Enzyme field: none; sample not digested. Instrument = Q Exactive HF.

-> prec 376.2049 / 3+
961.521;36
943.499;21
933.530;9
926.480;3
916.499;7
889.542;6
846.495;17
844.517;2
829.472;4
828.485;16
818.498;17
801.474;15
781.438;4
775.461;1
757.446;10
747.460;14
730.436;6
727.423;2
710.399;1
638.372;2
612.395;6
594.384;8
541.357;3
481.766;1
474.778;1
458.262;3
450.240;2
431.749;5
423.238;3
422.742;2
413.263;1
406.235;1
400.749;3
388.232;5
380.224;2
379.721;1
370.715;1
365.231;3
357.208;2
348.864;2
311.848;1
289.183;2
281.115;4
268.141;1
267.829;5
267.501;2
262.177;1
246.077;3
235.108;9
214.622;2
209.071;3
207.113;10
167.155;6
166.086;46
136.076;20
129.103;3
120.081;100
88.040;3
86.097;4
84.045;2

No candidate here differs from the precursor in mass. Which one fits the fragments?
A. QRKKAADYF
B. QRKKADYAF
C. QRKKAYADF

C, namely QRKKAYADF. Totals of matched b and y ions: 5 for A, 6 for B and 9 for C.

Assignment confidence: high
Peak assignments: 120.081: imm F, 166.086: y1, 961.521: b8, 136.076: imm Y, 818.498: a7, 846.495: b7, 828.485: b7-H2O, 747.460: a6, 207.113: int AY-CO, 757.446: b6-H2O, 235.108: int AY, 933.530: a8, 594.384: b5-H2O, 612.395: b5, 388.232: b6 2+, 829.472: b7-NH3, 281.115: y2, 88.040: imm D, 541.357: b4, 84.045: imm Q-NH3, 775.461: b6, 413.263: b3, 268.141: b2-NH3, 379.721: b6-NH3 2+, 262.177: b4-H2O 2+